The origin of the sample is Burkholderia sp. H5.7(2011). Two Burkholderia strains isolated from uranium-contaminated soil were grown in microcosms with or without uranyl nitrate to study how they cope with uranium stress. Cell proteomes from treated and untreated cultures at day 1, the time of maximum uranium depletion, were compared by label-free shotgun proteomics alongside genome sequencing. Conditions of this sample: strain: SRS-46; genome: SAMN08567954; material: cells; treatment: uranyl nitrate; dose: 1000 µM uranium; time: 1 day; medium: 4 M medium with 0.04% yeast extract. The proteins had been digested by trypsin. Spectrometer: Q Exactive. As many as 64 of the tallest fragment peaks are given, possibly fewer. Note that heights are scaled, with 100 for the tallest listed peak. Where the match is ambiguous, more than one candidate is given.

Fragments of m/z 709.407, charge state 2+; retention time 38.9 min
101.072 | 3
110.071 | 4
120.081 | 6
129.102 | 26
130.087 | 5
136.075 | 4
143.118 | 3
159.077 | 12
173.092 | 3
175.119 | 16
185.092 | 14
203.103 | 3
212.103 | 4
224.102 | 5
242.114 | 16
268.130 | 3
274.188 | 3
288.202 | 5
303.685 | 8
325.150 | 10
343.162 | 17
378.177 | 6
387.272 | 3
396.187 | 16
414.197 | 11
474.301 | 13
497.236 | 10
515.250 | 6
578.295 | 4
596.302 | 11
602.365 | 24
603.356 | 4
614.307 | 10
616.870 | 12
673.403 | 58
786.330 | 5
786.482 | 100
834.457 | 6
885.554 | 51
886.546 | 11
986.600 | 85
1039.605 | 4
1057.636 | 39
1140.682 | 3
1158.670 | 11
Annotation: y(1) +R at 175.119 | y(2) +V at 274.188 | y(3) +I at 387.272 | y(4) +S at 474.301 | y(5) +Q at 602.365 | y(6) +A at 673.403 | y(7) +L at 786.482 | y(8) +V at 885.554 | y(9) +T at 986.600 | y(10) +A at 1057.636 | b(2) +GT at 159.077 | y(11)-H2O at 1140.682 | b(3)-H2O at 242.114 | b(4)-H2O at 343.162 | b(5)-H2O at 414.197 | b(6)-H2O at 515.250 | internal TA at 173.092 | internal TT-H2O at 185.092 | internal TT at 203.103 | immonium Q at 101.072
Match: GTTTATVLAQSIVR, confident, 99%
Modifications: none
Share of listed intensity explained: 71%
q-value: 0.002
Measured neutral mass: 1416.799 Da
Peptide ends: one end was not made by the enzyme
Order not fixed by the main ion series: G1-T2